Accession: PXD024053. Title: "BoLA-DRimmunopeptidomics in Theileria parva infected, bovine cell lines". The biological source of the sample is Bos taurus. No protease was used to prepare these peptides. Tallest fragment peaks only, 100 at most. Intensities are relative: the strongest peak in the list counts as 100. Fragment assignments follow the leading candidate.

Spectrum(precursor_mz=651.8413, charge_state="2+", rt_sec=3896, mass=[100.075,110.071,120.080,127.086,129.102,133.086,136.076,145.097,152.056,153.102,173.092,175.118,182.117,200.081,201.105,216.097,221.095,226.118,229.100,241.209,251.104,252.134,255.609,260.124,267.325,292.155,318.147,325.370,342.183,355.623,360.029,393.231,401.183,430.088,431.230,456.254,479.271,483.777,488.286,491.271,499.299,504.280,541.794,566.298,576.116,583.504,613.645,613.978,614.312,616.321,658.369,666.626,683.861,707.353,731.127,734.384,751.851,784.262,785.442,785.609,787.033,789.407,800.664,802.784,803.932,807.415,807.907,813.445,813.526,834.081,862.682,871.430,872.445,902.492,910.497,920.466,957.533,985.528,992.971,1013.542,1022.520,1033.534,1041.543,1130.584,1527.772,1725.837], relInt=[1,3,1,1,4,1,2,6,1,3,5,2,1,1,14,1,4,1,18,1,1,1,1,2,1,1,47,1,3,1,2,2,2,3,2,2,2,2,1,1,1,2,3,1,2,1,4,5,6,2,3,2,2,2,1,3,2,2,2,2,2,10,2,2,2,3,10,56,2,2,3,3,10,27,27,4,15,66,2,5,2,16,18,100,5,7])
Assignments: {"221.095": "y2 +MA", "318.147": "y3 +P", "431.230": "y4 +L", "658.369": "y6 +RA", "789.407": "y7 +M", "902.492": "y8 +L", "1033.534": "y9 +M", "1130.584": "y10 +P", "616.321": "y11²⁺ +T", "173.092": "b2 +AT", "401.183": "b4 +PM", "872.445": "b8", "985.528": "b9 +L", "541.794": "b10²⁺ +P", "252.134": "b3-H2O", "145.097": "a2", "957.533": "a9", "201.105": "internal PM-CO", "229.100": "internal PM", "342.183": "internal PML"}
Possible identities:
1) ATPMLMRALPMA: 99%
Monoisotopic mass: 1301.6658 Da; Mass error: +1.7 ppm; Order taken from the database: R7-A8, M11-A12